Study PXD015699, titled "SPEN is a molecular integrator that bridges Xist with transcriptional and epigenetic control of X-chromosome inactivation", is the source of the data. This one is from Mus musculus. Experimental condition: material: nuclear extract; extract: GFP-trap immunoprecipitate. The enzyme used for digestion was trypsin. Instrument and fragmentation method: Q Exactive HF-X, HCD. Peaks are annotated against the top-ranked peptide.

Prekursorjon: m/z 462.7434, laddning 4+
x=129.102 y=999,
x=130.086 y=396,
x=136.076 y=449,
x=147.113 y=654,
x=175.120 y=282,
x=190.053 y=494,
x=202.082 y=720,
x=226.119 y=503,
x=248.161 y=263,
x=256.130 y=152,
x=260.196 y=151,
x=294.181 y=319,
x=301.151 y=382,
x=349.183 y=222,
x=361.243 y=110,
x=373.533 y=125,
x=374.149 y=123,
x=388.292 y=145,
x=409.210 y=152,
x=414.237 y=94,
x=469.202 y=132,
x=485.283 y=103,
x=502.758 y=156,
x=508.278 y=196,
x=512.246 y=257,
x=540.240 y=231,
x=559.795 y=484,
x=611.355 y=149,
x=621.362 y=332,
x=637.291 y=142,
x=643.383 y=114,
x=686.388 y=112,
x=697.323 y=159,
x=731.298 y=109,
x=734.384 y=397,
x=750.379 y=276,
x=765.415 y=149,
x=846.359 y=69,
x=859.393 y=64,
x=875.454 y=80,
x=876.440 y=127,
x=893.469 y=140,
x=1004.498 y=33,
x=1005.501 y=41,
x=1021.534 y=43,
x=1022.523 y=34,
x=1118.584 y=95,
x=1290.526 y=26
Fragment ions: 147.113 y(1) +K, 260.196 y(2) +L, 388.292 y(3) +K, 765.415 y(6) +DFD, 893.469 y(7) +Q, 1021.534 y(8) +Q, 1118.584 y(9) +P, 559.795 y(9)^2, 373.533 y(9)^3, 202.082 b(2) +SN, 301.151 b(3) +V, 414.237 b(4) +L, 129.102 y(1)-18, 130.086 y(1)-17, 875.454 y(7)-18, 876.440 y(7)-17, 1004.498 y(8)-17, 502.758 y(8)-17^2, 256.130 int(SAP), 469.202 int(PQQD), 731.298 int(PQQDFD), 1005.501 y(8)-17+i
Best hit: SNVLTGSAPQQDFDKLK
Confidence: almost certain, 99%
Modifications: none; Elemental formula: C80H130N22O28; Monoisotopic mass: 1846.9425 Da; Precursor error: +1.1 ppm; Bond coverage: 10 of 16; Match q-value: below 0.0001; Measured neutral mass: 1846.944 Da; Order not fixed by the main ion series: S1-N2, T5-A8, D12-D14